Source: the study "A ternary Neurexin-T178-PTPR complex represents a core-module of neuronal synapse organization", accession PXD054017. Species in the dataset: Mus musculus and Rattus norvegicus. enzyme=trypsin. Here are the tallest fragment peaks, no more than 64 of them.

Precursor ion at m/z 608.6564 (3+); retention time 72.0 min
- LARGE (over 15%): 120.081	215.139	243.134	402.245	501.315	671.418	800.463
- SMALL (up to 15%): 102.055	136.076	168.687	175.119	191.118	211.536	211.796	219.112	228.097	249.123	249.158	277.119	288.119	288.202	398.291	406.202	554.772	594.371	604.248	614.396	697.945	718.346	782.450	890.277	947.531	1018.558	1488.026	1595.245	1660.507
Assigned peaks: [(175.119, "y1+"), (288.202, "y2+"), (402.245, "y3+"), (501.315, "y4+"), (614.396, "y5+"), (671.418, "y6+"), (800.463, "y7+"), (947.531, "y8+"), (1018.558, "y9+"), (243.134, "b2+"), (406.202, "b3+"), (782.450, "y7-H2O+"), (215.139, "a2+"), (191.118, "AF-CO internal"), (219.112, "AF internal"), (249.123, "FE-CO internal"), (277.119, "FE internal"), (288.119, "SEA internal"), (102.055, "Imm-E"), (120.081, "Imm-F"), (136.076, "Imm-Y")]
Likeliest peptide: LEYISEAAFEGLVNLR (confident)
Modifications: none
Elemental formula: C83H130N20O26
Intensity explained: 83%
Cleavages seen: 11 of 15
Measured neutral mass: 1822.947 Da